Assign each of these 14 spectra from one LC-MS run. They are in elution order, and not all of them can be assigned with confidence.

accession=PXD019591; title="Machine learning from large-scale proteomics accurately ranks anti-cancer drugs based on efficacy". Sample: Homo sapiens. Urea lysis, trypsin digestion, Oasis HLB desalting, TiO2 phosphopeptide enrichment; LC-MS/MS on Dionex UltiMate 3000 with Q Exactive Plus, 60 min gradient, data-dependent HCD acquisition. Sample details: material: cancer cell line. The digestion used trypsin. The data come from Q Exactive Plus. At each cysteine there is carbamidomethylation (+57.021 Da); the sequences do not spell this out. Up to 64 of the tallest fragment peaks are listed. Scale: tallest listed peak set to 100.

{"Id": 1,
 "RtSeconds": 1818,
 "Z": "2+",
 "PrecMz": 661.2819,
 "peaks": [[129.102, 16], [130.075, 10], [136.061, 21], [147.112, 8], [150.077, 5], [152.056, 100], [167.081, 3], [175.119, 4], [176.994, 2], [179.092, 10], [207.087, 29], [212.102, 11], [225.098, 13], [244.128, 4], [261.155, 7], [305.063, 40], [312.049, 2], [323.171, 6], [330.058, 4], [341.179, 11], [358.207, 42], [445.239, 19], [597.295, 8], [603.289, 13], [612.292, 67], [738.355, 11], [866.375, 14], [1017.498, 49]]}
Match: HS(ph)PSTTWSPNK (prob. 99%)
Mods: phosphorylation on S2
Molecular formula: C54H81N16O21P
Theoretical neutral mass: 1320.5500 Da
Error: -0.6 ppm
Intensity explained: 60%
Cleavages seen: 5 of 10
Taxon: Homo sapiens
Assignments:
147.112	y1
261.155	y2
358.207	y3
445.239	y4
1017.498	y9
305.063	b2
129.102	y1-H2O
244.128	y2-NH3
341.179	y3-NH3
207.087	b2-H3PO4
866.375	b8-H3PO4
612.292	parent-H3PO4^2
212.102	internal-PN

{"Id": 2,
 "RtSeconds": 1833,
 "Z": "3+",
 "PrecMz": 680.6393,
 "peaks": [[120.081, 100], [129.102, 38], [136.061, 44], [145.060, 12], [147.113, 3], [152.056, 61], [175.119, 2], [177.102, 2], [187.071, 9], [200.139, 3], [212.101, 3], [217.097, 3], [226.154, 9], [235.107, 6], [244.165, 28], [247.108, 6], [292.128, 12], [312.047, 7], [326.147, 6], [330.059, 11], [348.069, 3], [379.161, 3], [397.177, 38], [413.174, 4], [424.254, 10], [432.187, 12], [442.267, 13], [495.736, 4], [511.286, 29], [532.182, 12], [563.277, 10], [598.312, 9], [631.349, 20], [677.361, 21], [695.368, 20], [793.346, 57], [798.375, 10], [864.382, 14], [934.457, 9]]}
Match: SGFSAKPNNSGEAPSS(ph)PTPK (prob. 90%)
Mods: phosphorylation on S16
Molecular formula: C83H131N24O34P
Theoretical neutral mass: 2038.8997 Da
Error: -1.8 ppm
Intensity explained: 67%
Cleavages seen: 9 of 19
Taxon: Homo sapiens
Assignments:
147.113	y1
244.165	y2
442.267	y4
793.346	y7
397.177	y7^2
864.382	y8
145.060	b2
292.128	b3
379.161	b4
495.736	b10^2
129.102	y1-H2O
226.154	y2-H2O
424.254	y4-H2O
511.286	y5-H3PO4
598.312	y6-H3PO4
695.368	y7-H3PO4
432.187	b5-H2O
187.071	internal-GE
200.139	internal-AK
212.101	internal-PN
217.097	internal-FS-H2O
235.107	internal-FS
326.147	internal-PNN
413.174	internal-PNNS
120.081	imm. F

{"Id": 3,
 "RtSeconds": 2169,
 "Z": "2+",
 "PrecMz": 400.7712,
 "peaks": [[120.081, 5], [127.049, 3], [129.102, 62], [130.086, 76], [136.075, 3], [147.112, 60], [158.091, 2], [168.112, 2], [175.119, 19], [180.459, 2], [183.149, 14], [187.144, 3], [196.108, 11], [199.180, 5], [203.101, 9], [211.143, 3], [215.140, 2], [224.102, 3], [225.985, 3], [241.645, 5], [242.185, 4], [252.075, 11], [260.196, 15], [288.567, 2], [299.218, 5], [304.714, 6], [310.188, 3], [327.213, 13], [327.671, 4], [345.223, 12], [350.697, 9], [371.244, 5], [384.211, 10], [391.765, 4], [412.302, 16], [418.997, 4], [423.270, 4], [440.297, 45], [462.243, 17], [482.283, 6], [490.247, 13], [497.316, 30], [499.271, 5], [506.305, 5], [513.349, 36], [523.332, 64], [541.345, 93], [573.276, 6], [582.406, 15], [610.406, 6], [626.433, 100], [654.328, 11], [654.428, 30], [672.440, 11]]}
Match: (carb)-AKKAVLK (prob. 55%); RGILTLK (prob. 10%)
Assignments under the best match:
147.112	y1
260.196	y2
541.345	b5
654.428	b6
129.102	y1-H2O
130.086	y1-NH3
242.185	y2-H2O
523.332	b5-H2O
513.349	a5
626.433	a6
391.765	parent-H2O^2

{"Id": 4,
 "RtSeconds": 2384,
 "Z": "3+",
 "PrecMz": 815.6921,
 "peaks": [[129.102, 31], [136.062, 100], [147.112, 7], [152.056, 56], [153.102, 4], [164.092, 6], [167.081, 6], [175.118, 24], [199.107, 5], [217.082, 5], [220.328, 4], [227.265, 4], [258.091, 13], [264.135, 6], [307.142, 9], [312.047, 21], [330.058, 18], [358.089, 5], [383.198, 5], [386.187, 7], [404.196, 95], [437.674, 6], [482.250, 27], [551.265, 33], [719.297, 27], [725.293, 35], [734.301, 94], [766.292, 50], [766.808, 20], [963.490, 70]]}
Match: KSS(ph)PSHSTTSGETDPTTIFPCK (prob. 35%); KS(ph)SPSHSTTSGETDPTTIFPCK (prob. 10%); KSSPS(ph)HSTTSGETDPTTIFPCK (prob. 10%); KSSPSHSTTS(ph)GETDPTTIFPCK (prob. 10%)
Assignments under the best match:
147.112	y1
307.142	y2
404.196	y3
551.265	y4
383.198	y6^2
963.490	y8
482.250	y8^2
129.102	y1-H2O
386.187	y3-H2O
199.107	b2-NH3
437.674	b8-H2O^2

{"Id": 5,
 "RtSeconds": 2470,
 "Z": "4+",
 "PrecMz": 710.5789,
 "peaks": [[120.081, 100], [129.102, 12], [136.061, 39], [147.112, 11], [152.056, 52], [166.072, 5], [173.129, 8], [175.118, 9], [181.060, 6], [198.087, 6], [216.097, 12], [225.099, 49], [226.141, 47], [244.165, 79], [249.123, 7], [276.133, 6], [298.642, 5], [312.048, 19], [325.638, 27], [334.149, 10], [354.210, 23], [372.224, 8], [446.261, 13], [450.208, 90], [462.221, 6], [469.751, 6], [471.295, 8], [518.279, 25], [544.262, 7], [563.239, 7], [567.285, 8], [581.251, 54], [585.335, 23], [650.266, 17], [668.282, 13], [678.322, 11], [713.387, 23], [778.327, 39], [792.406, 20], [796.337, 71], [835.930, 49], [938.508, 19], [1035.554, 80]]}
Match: HSPQMSQFQSLTHQS(ph)PPQQNVQPK (prob. 80%); HSPQMSQFQSLT(ph)HQSPPQQNVQPK (prob. 10%); HSPQMSQFQS(ph)LTHQSPPQQNVQPK (prob. 5%)
Taxon: Homo sapiens
Assignments under the best match:
147.112	y1
244.165	y2
372.224	y3
471.295	y4
585.335	y5
713.387	y6
938.508	y8
469.751	y8^2
1035.554	y9
518.279	y9^2
225.099	b2
450.208	b4
581.251	b5
668.282	b6
796.337	b7
129.102	y1-H2O
354.210	y3-H2O
792.406	y14-H3PO4^2
835.930	y15-H3PO4^2
563.239	b5-H2O
650.266	b6-H2O
325.638	b6-H2O^2
778.327	b7-H2O
198.087	internal-SQ-H2O
216.097	internal-SQ
276.133	internal-QF
567.285	internal-PQQNV
120.081	imm. F

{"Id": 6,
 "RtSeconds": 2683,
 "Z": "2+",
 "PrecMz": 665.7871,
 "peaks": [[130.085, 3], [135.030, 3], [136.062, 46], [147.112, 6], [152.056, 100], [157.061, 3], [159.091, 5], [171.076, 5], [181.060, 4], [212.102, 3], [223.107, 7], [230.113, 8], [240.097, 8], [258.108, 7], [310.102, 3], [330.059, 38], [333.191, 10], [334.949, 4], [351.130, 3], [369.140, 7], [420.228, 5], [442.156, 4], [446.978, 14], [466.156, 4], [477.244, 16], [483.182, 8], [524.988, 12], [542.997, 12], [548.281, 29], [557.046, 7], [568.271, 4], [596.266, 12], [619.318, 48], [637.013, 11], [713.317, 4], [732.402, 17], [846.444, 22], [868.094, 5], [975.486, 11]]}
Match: SS(ph)TENLAAGSWK (prob. 55%); S(ph)STENLAAGSWK (prob. 40%); SST(ph)ENLAAGSWK (prob. 5%)
Taxon: Homo sapiens
Assignments under the best match:
147.112	y1
333.191	y2
420.228	y3
477.244	y4
548.281	y5
619.318	y6
732.402	y7
846.444	y8
975.486	y9
130.085	y1-NH3
157.061	b2-H3PO4
258.108	b3-H3PO4
159.091	imm. W

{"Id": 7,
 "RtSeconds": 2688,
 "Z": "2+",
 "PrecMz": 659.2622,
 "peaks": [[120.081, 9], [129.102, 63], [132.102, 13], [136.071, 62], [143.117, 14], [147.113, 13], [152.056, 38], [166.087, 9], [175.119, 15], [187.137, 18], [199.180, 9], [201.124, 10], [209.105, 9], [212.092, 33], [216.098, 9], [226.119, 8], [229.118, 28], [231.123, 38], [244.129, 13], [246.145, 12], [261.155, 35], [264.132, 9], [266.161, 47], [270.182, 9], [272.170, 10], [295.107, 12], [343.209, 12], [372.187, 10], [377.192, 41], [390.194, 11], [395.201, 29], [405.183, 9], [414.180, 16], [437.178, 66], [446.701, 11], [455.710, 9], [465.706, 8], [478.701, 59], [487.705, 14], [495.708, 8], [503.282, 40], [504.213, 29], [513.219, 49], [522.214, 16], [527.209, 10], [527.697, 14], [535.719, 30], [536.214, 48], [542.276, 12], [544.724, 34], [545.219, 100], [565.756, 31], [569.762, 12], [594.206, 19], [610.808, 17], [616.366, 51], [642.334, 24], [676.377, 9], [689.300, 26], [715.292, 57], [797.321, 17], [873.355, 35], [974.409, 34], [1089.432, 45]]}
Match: KHEFM(ox)S(ph)DTNL (prob. 98%)
Mods: oxidation on M5 and phosphorylation on S6
Molecular formula: C52H81N14O22PS
Theoretical neutral mass: 1316.5108 Da
Error: -0.7 ppm
Intensity explained: 27%
Cleavages seen: 6 of 9
Taxon: Homo sapiens
Assignments:
132.102	y1
246.145	y2
266.161	b2
395.201	b3
542.276	b4
689.300	b5
229.118	y2-NH3
377.192	b3-H2O
873.355	b7-H3PO4
437.178	b7-H3PO4^2
974.409	b8-H3PO4
487.705	b8-H3PO4^2
527.697	b8-H2O^2
544.724	b9-H3PO4^2
414.180	internal-HEF
120.081	imm. F

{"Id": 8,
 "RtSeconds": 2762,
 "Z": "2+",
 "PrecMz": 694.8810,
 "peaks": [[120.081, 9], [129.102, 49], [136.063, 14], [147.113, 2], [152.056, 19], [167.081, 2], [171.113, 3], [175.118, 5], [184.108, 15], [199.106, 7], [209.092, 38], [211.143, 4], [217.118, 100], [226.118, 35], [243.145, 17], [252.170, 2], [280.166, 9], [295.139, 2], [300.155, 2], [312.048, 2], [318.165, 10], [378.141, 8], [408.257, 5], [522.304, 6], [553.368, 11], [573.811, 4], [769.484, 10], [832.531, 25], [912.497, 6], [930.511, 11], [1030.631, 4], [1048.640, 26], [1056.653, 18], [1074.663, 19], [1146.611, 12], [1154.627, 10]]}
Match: NKPLS(ph)PIKLTPT (prob. 85%)
Mods: phosphorylation on S5
Molecular formula: C60H106N15O20P
Theoretical neutral mass: 1387.7476 Da
Error: -0.1 ppm
Intensity explained: 54%
Cleavages seen: 4 of 11
Taxon: Homo sapiens
Assignments:
217.118	y2
318.165	y3
769.484	y7
1146.611	y10
573.811	y10^2
243.145	b2
199.106	y2-H2O
300.155	y3-H2O
1048.640	y10-H3PO4
226.118	b2-NH3
522.304	b5-H3PO4
1074.663	b10-H3PO4
1154.627	b10-H2O
211.143	internal-PL
378.141	internal-PLS(ph)
553.368	internal-PIKLT

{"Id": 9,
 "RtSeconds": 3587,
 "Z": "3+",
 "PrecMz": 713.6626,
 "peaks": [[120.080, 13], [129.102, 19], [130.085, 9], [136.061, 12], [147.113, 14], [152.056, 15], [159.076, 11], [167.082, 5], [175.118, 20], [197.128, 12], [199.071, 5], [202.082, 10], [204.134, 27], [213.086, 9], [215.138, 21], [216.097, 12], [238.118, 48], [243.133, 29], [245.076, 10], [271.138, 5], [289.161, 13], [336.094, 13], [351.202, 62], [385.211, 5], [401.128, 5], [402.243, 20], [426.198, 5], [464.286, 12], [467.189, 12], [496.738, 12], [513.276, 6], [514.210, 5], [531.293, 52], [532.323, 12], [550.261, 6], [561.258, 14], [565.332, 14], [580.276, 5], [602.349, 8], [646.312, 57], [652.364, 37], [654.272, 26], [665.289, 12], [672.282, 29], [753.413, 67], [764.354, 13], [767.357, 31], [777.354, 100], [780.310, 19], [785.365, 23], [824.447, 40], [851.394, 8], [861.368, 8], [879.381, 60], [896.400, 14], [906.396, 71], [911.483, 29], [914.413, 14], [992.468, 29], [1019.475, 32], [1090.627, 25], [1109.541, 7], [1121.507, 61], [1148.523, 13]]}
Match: GTLS(ph)DSEIETNSATSTIFGK via the M+1 peak (prob. 55%); GTLSDS(ph)EIETNSATSTIFGK via the M+1 peak (prob. 30%)
Taxon: Homo sapiens
Assignments under the best match:
147.113	y1
204.134	y2
351.202	y3
464.286	y4
565.332	y5
652.364	y6
753.413	y7
824.447	y8
911.483	y9
159.076	b2
129.102	y1-H2O
130.085	y1-NH3
1109.541	y11-NH3
672.282	b7-H3PO4
785.365	b8-H3PO4
914.413	b9-H3PO4
120.080	imm. F

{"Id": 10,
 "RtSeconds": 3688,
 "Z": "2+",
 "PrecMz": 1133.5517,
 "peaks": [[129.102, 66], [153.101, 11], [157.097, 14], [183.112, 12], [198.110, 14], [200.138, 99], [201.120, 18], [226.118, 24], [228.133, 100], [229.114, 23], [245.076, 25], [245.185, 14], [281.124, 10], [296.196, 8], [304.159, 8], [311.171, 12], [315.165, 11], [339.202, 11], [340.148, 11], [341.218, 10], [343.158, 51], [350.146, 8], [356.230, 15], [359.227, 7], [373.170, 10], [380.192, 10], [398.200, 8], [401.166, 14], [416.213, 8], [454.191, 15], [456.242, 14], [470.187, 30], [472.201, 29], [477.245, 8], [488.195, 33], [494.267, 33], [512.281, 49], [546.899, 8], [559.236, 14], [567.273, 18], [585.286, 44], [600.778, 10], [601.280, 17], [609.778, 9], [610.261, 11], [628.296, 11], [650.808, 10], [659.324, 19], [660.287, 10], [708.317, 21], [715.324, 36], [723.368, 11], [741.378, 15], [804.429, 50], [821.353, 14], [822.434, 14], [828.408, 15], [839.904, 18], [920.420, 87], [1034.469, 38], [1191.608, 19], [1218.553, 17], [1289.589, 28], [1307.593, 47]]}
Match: KINSS(ph)PNVNTTASGVEDLNII (prob. 70%); KINS(ph)SPNVNTTASGVEDLNII (prob. 20%)
Taxon: Homo sapiens
Assignments under the best match:
245.185	y2
359.227	y3
356.230	b3
610.261	b5
821.353	b7
920.420	b8
1034.469	b9
1307.593	b12
341.218	y3-H2O
339.202	b3-NH3
512.281	b5-H3PO4
1218.553	b11-H2O
609.778	b11-H2O^2
1289.589	b12-H2O
311.171	internal-PNV
315.165	internal-INS
343.158	internal-DLN
373.170	internal-SGVE
401.166	internal-GVED
416.213	internal-VNTT
456.242	internal-DLNI
472.201	internal-EDLN

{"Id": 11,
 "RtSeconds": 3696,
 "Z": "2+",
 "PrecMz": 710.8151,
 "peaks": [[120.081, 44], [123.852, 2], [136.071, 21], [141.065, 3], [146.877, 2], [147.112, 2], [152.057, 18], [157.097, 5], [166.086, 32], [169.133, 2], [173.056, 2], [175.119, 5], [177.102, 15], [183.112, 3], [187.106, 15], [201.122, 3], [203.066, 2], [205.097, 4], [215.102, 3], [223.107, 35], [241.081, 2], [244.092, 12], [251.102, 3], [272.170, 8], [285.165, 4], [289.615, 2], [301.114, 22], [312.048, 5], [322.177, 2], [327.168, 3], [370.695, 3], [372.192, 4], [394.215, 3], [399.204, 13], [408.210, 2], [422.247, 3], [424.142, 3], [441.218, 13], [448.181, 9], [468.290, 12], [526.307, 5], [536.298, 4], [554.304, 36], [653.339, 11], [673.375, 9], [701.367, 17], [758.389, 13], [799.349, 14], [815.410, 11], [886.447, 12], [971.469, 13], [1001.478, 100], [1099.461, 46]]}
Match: RQSS(ph)IFGGADVGF (prob. 85%); RQS(ph)SIFGGADVGF (prob. 15%)
Mods: phosphorylation on S4
Molecular formula: C59H90N17O22P
Theoretical neutral mass: 1419.6184 Da
Error: -1.9 ppm
Intensity explained: 69%
Cleavages seen: 5 of 12
Taxon: Homo sapiens
Assignments under the best match:
166.086	y1
223.107	y2
322.177	y3
285.165	b2
799.349	b6
1099.461	b10
205.097	y2-H2O
441.218	b4-H3PO4
554.304	b5-H3PO4
701.367	b6-H3PO4
758.389	b7-H3PO4
815.410	b8-H3PO4
408.210	b8-H3PO4^2
886.447	b9-H3PO4
1001.478	b10-H3PO4
157.097	internal-VG
187.106	internal-DV-CO
215.102	internal-DV
244.092	internal-GAD
301.114	internal-GGAD
120.081	imm. F

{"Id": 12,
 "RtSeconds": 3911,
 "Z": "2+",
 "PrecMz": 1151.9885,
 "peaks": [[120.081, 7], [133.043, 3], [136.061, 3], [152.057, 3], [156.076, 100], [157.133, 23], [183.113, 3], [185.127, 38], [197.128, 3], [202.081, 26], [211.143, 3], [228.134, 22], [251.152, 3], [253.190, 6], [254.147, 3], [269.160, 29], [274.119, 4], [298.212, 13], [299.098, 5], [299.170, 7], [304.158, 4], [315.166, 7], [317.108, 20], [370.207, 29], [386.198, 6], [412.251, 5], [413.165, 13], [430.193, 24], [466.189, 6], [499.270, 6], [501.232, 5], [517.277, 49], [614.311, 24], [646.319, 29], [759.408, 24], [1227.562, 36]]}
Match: LAINSDLCCSS(ph)QDLEFTLH (prob. 55%); LAINSDLCCS(ph)SQDLEFTLH (prob. 45%)
Taxon: Homo sapiens
Assignments under the best match:
156.076	y1
269.160	y2
370.207	y3
517.277	y4
646.319	y5
759.408	y6
185.127	b2
298.212	b3
412.251	b4
614.311	b6
251.152	y2-H2O
499.270	y4-H2O
157.133	a2
202.081	internal-NS
228.134	internal-IN
274.119	internal-LC
299.098	internal-NSD-H2O
299.170	internal-AIN
315.166	internal-INS
317.108	internal-NSD
430.193	internal-INSD
120.081	imm. F
133.043	imm. C(cam)

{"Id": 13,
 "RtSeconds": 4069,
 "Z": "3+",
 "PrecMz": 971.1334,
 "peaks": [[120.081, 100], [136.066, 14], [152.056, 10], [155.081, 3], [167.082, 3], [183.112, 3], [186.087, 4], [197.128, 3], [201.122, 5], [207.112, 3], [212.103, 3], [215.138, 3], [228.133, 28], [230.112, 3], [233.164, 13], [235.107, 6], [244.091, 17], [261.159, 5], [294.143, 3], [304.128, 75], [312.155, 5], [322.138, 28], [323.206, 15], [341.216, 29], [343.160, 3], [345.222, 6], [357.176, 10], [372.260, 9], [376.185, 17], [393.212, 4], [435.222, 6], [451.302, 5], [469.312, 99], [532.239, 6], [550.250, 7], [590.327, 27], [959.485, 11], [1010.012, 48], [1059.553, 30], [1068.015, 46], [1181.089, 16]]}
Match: SSFLDQVTGFLGEHGQLDGLSSS(ph)PPKK (prob. 45%); SSFLDQVTGFLGEHGQLDGLS(ph)SSPPKK (prob. 10%)
Assignments under the best match:
372.260	y3
469.312	y4
1068.015	y20^2
322.138	b3
435.222	b4
550.250	b5
451.302	y4-H2O
304.128	b3-H2O
532.239	b5-H2O
294.143	a3
183.112	internal-VT-H2O
186.087	internal-GQ
201.122	internal-VT
207.112	internal-SF-CO
228.133	internal-QV
233.164	internal-FL-CO
235.107	internal-SF
244.091	internal-DQ
261.159	internal-FL
323.206	internal-PPK
343.160	internal-DQV
357.176	internal-LDQ
376.185	internal-FLD
120.081	imm. F

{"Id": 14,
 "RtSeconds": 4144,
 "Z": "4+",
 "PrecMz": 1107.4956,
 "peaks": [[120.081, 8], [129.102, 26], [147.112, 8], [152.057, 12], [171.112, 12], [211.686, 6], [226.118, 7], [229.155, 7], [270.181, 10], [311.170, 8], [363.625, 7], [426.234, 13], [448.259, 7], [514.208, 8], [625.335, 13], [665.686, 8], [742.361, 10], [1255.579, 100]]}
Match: LGVATAGCVNEVTEMECGRS(ph)EIDELIKEPSVDDYMGMIK via the M+1 peak (prob. 30%); LGVATAGCVNEVT(ph)EMECGRSEIDELIKEPSVDDYMGMIK via the M+1 peak (prob. 15%); LGVAT(ph)AGCVNEVTEMECGRSEIDELIKEPSVDDYMGMIK via the M+1 peak (prob. 15%)
Assignments under the best match:
147.112	y1
448.259	y4
742.361	y6
1255.579	y11
171.112	b2
270.181	b3
129.102	y1-H2O